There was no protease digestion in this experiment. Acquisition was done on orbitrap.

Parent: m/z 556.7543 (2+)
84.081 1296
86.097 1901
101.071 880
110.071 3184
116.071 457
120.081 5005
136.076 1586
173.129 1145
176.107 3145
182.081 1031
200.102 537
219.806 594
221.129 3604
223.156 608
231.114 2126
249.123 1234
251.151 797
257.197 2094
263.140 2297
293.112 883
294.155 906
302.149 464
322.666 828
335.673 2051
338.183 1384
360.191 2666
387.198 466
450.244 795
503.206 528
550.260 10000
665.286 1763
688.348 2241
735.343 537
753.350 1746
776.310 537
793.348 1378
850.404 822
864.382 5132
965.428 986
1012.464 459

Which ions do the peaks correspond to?
182.081 -> y(1); 338.183 -> y(2); 550.260 -> y(4); 665.286 -> y(5); 793.348 -> y(6); 864.382 -> y(7); 965.428 -> y(8); 249.123 -> b(2); 231.114 -> b(2)-H2O; 302.149 -> b(3)-H2O; 221.129 -> a(2); 200.102 -> internal AQ; 101.071 -> immonium Q; 120.081 -> immonium F; 136.076 -> immonium Y

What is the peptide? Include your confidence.
FTAQDPDRY
Match confidence: very strong
Also possible: none in contention

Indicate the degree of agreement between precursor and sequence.
Calc. m/z 556.7540, error +0.5 ppm.